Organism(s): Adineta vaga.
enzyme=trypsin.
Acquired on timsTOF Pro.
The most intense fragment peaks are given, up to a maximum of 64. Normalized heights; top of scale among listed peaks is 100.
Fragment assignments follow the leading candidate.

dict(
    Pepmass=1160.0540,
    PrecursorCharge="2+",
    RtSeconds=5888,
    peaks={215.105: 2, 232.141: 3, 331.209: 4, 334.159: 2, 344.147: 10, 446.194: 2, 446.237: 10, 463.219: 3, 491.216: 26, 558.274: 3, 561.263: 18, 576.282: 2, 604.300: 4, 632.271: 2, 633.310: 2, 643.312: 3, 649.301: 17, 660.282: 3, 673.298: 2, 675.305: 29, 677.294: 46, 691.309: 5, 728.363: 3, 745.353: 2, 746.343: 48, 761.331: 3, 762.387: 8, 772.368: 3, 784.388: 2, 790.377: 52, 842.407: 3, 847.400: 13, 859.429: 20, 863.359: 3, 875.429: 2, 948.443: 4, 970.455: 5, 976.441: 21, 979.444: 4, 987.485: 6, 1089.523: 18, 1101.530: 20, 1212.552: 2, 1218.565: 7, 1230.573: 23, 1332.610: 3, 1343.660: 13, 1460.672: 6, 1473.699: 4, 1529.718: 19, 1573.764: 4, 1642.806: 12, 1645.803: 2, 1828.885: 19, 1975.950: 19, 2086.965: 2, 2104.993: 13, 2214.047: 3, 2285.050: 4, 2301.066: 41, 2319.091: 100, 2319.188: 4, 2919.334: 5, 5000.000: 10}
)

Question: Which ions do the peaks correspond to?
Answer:
232.141	y(2)
331.209	y(3)
446.237	y(4)
561.263	y(5)
675.305	y(6)
746.343	y(7)
859.429	y(8)
987.485	y(9)
1101.530	y(10)
1230.573	y(11)
1343.660	y(12)
1529.718	y(14)
1642.806	y(15)
1828.885	y(16)
1975.950	y(17)
2104.993	y(18)
215.105	b(2)
344.147	b(3)
491.216	b(4)
677.294	b(5)
790.377	b(6)
847.400	b(7)
976.441	b(8)
1089.523	b(9)
1218.565	b(10)
1332.610	b(11)
1460.672	b(12)
1573.764	b(13)
842.407	y(8)-NH3
970.455	y(9)-NH3
1212.552	y(11)-H2O
2086.965	y(18)-H2O
772.368	b(6)-H2O
463.219	a(4)
649.301	a(5)
762.387	a(6)
948.443	a(8)
2319.091	precursor
576.282	internal EFWL

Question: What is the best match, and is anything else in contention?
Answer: DVEFWLGEIENQLANDDVGR
Probability: 99%
Close rivals: none found

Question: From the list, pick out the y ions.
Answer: y2, y3, y4, y5, y6, y7, y8, y9, y10, y11, y12, y14, y15, y16, y17 and y18.

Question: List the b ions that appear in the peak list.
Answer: b2, b3, b4, b5, b6, b7, b8, b9, b10, b11, b12 and b13.

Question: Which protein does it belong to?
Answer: Spectrin alpha chain (EDS130_LOCUS7387, A0A813WB21, Adineta ricciae), residues 1525 to 1544; number of other genes with the same peptide: 9.

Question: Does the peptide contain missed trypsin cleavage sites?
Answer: No missed sites.